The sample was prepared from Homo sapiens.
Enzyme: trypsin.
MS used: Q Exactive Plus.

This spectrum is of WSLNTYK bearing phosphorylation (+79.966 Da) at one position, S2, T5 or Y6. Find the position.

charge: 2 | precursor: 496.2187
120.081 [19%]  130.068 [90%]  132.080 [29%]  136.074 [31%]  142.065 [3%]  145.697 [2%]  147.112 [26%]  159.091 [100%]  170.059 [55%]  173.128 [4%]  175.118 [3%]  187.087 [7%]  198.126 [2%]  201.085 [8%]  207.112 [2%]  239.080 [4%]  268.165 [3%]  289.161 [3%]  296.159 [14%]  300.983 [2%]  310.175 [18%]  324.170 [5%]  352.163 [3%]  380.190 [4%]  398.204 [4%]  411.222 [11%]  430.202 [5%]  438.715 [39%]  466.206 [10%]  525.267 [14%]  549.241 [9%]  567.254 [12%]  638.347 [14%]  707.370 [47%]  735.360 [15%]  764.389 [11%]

The modification is assigned to S2: WS(ph)LNTYK. With the modification on S2 there is a fit to y3 at 411.222, y4 at 525.267 and y5 at 638.347; with it on T5 there is not. There is a fit between y2 at 310.175, y4 at 525.267 and y5 at 638.347 and S2, and none between y2 at 310.175, y4 at 525.267 and y5 at 638.347 and Y6.

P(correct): 99%
What each peak is: 136.074 is imm(Y); 147.112 is y1; 159.091 is imm(W); 310.175 is y2; 411.222 is y3; 525.267 is y4; 638.347 is y5; 707.370 is y6-H3PO4